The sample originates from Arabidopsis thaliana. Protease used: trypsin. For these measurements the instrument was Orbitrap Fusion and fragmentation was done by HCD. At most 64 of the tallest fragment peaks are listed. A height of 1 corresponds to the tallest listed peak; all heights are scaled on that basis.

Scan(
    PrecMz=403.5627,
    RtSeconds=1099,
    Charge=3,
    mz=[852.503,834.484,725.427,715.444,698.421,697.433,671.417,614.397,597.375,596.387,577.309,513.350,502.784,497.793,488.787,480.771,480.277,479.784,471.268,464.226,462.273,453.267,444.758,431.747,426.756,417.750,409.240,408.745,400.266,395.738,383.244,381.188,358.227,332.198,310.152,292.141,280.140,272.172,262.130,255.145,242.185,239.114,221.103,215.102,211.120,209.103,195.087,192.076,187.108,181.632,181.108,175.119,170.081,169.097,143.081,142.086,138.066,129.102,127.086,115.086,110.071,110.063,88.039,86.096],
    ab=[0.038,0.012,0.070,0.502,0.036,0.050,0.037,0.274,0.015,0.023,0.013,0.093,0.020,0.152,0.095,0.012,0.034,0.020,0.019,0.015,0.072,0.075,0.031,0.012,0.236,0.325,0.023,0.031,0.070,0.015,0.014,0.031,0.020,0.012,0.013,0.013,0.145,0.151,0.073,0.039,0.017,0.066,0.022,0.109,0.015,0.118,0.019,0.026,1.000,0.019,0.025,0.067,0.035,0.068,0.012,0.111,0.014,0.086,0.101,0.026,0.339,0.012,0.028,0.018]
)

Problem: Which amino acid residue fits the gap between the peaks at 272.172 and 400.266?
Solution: The peaks are 128.094 apart, matching lysine (K) with residue mass 128.095.

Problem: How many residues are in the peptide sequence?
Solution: Residues: 11.

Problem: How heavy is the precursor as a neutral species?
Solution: M = (m/z − 1.00728) × 3 = 1207.666 Da.

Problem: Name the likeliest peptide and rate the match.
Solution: DVAAHTTLKPR [99%]

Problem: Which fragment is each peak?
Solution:
175.119 → y1
272.172 → y2
400.266 → y3
513.350 → y4
614.397 → y5
715.444 → y6
358.227 → y6++
852.503 → y7
426.756 → y7++
462.273 → y8++
497.793 → y9++
332.198 → y9+++
215.102 → b2
255.145 → y2-NH3
383.244 → y3-NH3
596.387 → y5-H2O
597.375 → y5-NH3
697.433 → y6-H2O
698.421 → y6-NH3
417.750 → y7-H2O++
453.267 → y8-H2O++
488.787 → y9-H2O++
88.039 → a1
187.108 → a2
115.086 → AA-CO internal
143.081 → AA internal
181.108 → AH-CO internal
209.103 → AH internal
211.120 → HT-CO internal
221.103 → HT-H2O internal
239.114 → HT internal
242.185 → LK internal
280.140 → AAH internal
292.141 → AHT-H2O internal
310.152 → AHT internal
381.188 → AAHT internal
86.096 → L/I immonium
110.071 → H immonium